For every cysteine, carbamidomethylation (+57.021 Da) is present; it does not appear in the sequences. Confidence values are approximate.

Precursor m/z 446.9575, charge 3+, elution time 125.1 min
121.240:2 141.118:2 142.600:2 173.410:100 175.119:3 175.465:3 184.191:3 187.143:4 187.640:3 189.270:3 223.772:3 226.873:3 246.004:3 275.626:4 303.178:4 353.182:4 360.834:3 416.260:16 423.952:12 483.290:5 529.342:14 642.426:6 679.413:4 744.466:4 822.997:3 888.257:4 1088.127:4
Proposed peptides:
  QQLLLTLLLQR 90%
Modified residues: none; Formula: C61H111N17O16; Calculated mass: 1337.8395 Da; Precursor error: +8.4 ppm; Matched intensity: 25%; From protein: Nesprin-2 (SYNE2, Q8WXH0); Position in protein: 3524-3534; Observed mass: 1337.851 Da; Residues whose order the peaks leave open: Q1-L4, L5-T6
Peak assignments:
121.240 2 unknown
141.118 2 unknown
142.600 2 unknown
173.410 100 unknown
175.119 3 y1
175.465 3 unknown
184.191 3 unknown
187.143 4 unknown
187.640 3 unknown
189.270 3 unknown
223.772 3 unknown
226.873 3 unknown
246.004 3 unknown
275.626 4 unknown
303.178 4 y2
353.182 4 b3-NH3
360.834 3 unknown
416.260 16 y3
423.952 12 unknown
483.290 5 b4
529.342 14 y4
642.426 6 y5
679.413 4 b6-H2O
744.466 4 unknown
822.997 3 unknown
888.257 4 unknown
1088.127 4 unknown

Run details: Organism(s): Homo sapiens. Reduction/alkylation, S-trap trypsin digestion; EASY-nanoLC with 50 cm C18 column, 80 min gradient; Orbitrap Fusion; DDA (HCD) for spectral library, DIA with 40 variable windows for samples. The digest was prepared with trypsin. Instrument and fragmentation method: Orbitrap Fusion, HCD.